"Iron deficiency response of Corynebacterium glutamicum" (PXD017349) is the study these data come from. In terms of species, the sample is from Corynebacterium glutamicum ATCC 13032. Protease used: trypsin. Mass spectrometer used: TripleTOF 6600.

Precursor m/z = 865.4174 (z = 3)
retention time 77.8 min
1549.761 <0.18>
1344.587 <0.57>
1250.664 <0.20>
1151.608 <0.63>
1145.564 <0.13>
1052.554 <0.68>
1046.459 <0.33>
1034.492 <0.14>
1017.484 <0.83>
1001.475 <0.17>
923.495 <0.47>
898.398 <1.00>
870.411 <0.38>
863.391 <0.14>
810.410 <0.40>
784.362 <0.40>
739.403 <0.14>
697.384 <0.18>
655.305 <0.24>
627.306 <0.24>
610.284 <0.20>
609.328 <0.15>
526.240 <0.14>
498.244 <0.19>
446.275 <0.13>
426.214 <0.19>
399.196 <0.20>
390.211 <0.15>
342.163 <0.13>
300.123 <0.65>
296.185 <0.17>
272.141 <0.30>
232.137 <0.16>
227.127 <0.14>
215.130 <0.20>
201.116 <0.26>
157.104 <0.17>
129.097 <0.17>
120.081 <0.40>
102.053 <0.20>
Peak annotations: 232.137 (y2 +GR), 446.275 (y4 +LT), 609.328 (y5 +Y), 810.410 (y7 +NS), 923.495 (y8 +L), 1052.554 (y9 +E), 1151.608 (y10 +V), 1250.664 (y11 +V), 1549.761 (y14 +PSD), 655.305 (b6), 784.362 (b7 +E), 898.398 (b8 +N), 1344.587 (b12), 215.130 (y4-NH3 2+), 870.411 (a8), 120.081 (imm F)
Peptide: RDPQSAENFPSDVVELNSYLTGR, 99%
Elemental formula: C111H172N32O40; Mass error: -4.0 ppm; Bond coverage: 12 of 22; Source protein: Coenzyme F420-dependent N5,N10-methylene tetrahydromethanopterin reductase and related flavin-dependent oxidoreductases (Cgl2311, Q8NN94); Location: 123-145; Organism: Corynebacterium glutamicum; Stretches of unproven order: R1-A6, P10-D12, N17-S18, L20-T21, G22-R23